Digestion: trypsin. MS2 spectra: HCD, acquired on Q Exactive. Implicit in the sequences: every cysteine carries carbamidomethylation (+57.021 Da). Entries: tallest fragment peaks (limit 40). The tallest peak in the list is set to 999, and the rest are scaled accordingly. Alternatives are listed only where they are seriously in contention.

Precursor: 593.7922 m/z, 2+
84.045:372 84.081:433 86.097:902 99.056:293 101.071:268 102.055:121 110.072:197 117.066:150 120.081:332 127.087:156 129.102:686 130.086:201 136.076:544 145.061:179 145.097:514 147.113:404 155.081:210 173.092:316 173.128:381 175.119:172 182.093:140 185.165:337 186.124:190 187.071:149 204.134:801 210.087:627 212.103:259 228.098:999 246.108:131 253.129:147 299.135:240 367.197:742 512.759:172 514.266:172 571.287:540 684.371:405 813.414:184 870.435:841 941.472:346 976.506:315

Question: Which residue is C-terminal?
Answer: Lysine (K).

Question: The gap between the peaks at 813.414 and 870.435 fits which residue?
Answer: Observed 57.021, residue mass 57.021, matched to glycine (G).

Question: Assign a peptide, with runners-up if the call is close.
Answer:
1. GSTAGELGFYGK (near certain)

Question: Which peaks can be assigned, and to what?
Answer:
m/z 147.113: y_1
m/z 204.134: y_2
m/z 367.197: y_3
m/z 514.266: y_4
m/z 571.287: y_5
m/z 684.371: y_6
m/z 813.414: y_7
m/z 870.435: y_8
m/z 941.472: y_9
m/z 145.061: b_2
m/z 246.108: b_3
m/z 129.102: y_1-H2O
m/z 130.086: y_1-NH3
m/z 186.124: y_2-H2O
m/z 512.759: y_10-H2O²⁺
m/z 228.098: b_3-H2O
m/z 299.135: b_4-H2O
m/z 117.066: a_2
m/z 145.097: int. TA-CO
m/z 155.081: int. TA-H2O
m/z 173.092: int. TA
m/z 187.071: int. GE
m/z 84.045: Imm-E-H2O
m/z 84.081: Imm-K-NH3
m/z 86.097: Imm-L/I
m/z 102.055: Imm-E
m/z 120.081: Imm-F
m/z 136.076: Imm-Y

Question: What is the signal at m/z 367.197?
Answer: Assignment for m/z 367.197: y_3, i.e. the last 3 residues (YGK), charge 1+.

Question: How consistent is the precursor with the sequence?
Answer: Since the calculated m/z is 593.7906, the error works out to +2.7 ppm.

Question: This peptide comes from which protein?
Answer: Aminotransferase class V (TEPIRE1_1470, F4LUX8, Tepidanaerobacter acetatoxydans), residues 157 to 168.

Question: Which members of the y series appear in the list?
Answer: y1, y2, y3, y4, y5, y6, y7, y8 and y9.